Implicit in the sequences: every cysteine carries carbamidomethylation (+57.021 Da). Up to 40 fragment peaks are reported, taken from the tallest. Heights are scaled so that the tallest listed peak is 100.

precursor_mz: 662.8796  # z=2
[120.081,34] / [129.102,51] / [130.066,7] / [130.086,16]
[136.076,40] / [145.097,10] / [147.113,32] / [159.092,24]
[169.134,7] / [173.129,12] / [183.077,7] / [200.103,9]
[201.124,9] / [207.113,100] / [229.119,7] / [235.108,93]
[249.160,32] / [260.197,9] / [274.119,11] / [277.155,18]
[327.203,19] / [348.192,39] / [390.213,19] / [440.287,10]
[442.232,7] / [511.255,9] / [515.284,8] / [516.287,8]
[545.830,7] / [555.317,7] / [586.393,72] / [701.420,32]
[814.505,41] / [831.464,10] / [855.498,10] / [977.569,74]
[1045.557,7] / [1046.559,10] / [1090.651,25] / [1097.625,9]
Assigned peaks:
147.113: y1
260.197: y2
586.393: y5
701.420: y6
814.505: y7
977.569: y8
1090.651: y9
545.830: y9^2+
235.108: b2
348.192: b3
511.255: b4
129.102: y1-H2O
130.086: y1-NH3
207.113: a2
201.124: internal-ID-CO
229.119: internal-ID
249.160: internal-IY-CO
277.155: internal-IY
327.203: internal-PTK
440.287: internal-PTKI
442.232: internal-DPTK
120.081: Imm-F
136.076: Imm-Y
What it could be:
* SFIYIDPTKIK | 99%
PTMs: none
Molecular formula: C64H101N13O17
Bonds covered: 7 of 10
Protein's organism: Dicentrarchus labrax

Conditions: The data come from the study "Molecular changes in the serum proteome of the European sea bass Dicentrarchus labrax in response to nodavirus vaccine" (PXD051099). The sample was obtained from Dicentrarchus labrax. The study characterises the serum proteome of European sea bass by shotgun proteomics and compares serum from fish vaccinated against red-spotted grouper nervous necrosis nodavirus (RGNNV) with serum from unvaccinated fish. The sample: material: blood serum. Digested with trypsin. Spectra from Orbitrap Exploris 480.